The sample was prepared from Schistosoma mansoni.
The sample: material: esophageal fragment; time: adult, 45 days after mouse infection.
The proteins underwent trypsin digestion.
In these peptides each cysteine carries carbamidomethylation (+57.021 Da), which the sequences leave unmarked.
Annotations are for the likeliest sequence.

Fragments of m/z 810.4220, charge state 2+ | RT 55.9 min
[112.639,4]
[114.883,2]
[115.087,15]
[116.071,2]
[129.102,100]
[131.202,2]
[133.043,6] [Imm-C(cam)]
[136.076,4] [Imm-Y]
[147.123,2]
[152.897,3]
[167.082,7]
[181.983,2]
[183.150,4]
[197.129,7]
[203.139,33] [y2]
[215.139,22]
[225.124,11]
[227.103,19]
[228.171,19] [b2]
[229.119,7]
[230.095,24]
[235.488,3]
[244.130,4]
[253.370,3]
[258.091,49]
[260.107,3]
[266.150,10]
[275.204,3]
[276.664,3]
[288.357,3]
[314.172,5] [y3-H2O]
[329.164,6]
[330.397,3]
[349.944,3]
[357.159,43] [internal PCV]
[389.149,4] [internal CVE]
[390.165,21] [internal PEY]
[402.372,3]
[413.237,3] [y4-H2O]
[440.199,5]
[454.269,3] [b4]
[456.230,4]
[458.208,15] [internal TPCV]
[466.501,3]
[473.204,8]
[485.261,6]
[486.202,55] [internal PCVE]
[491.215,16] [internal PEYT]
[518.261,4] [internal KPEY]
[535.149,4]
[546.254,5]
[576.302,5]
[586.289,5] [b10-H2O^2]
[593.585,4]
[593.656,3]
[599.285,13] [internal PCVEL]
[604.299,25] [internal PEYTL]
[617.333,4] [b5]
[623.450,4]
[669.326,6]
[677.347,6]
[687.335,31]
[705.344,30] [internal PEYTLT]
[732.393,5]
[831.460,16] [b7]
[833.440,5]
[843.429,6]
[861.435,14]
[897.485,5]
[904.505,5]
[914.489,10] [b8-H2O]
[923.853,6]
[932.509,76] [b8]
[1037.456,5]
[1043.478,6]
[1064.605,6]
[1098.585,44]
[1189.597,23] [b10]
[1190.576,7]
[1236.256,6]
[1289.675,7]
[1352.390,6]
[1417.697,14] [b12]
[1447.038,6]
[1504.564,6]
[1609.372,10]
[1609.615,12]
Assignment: VKPEYTLTPCVELA
ID confidence: 99%
Modified residues: only the fixed ones
Error: +1.1 ppm
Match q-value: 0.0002
Protein match: Metallo-beta-lactamase domain-containing protein 1 (A0A5K4F0M2)
Location: 223-236
Order not fixed by the main ion series: V1-K2, P3-E4, T6-L7, P9-C10, V11-E12, L13-A14